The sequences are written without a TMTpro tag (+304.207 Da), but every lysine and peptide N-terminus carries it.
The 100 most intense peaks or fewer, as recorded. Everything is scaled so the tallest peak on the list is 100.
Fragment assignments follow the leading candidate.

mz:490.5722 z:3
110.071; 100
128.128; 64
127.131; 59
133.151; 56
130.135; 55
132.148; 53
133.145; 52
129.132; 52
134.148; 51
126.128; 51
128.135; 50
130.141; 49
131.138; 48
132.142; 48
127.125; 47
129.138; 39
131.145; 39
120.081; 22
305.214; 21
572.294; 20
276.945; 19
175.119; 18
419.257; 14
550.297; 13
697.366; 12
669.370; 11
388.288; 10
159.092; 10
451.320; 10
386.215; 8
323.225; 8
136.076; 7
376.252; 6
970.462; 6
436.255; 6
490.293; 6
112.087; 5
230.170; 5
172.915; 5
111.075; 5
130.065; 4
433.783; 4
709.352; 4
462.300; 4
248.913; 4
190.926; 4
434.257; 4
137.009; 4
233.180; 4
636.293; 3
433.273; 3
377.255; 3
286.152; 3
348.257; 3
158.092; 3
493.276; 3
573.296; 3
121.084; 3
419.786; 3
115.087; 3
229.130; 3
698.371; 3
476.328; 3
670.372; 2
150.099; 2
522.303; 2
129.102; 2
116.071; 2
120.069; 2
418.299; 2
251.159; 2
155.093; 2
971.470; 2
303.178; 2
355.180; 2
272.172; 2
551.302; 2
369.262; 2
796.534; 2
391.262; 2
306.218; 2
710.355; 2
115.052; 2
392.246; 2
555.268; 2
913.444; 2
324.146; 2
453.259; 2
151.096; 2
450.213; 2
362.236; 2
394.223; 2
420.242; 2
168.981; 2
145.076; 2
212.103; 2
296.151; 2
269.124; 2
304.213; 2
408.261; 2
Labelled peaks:
175.119  y(1)
303.178  y(2)
450.213  y(3)
636.293  y(4)
436.255  b(1)
493.276  b(2)
550.297  b(3)
697.366  b(4)
158.092  y(1)-NH3
286.152  y(2)-NH3
386.215  y(3)-CH4SO
572.294  y(4)-CH4SO
709.352  y(5)-CH4SO
913.444  y(7)-CH4SO
970.462  y(8)-CH4SO
408.261  a(1)
522.303  a(3)
669.370  a(4)
296.151  HW-CO internal
324.146  HW internal
110.071  immonium H
112.087  immonium R-NH3
120.081  immonium F
159.092  immonium W
305.214  cleaved tag
126.128  reporter ion
127.125  reporter ion
127.131  reporter ion
128.128  reporter ion
128.135  reporter ion
129.132  reporter ion
129.138  reporter ion
130.135  reporter ion
130.141  reporter ion
131.138  reporter ion
131.145  reporter ion
132.142  reporter ion
132.148  reporter ion
133.145  reporter ion
133.151  reporter ion
134.148  reporter ion
111.075  immonium H iso1
121.084  immonium F iso1
306.218  cleaved tag iso1
551.302  b(3) iso1
573.296  y(4)-CH4SO iso1
670.372  a(4) iso1
698.371  b(4) iso1
710.355  y(5)-CH4SO iso1
971.470  y(8)-CH4SO iso1
Candidate: MGGFHWM(ox)QR
Match probability: 0.99
Modified residues: oxidation on M7
Molecular formula: C59[13C]7H97N17[15N]2O15S2
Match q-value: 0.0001
Order not fixed by the main ion series: none

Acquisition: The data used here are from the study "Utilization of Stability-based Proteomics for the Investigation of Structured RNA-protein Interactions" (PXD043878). Species: Homo sapiens. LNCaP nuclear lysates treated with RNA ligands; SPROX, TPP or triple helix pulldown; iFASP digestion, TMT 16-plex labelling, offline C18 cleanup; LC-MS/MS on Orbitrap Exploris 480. Conditions of this sample: strain: LNCaP; material: nuclear lysate. The digesting enzyme was trypsin. Measured on Orbitrap Exploris 480 (HCD).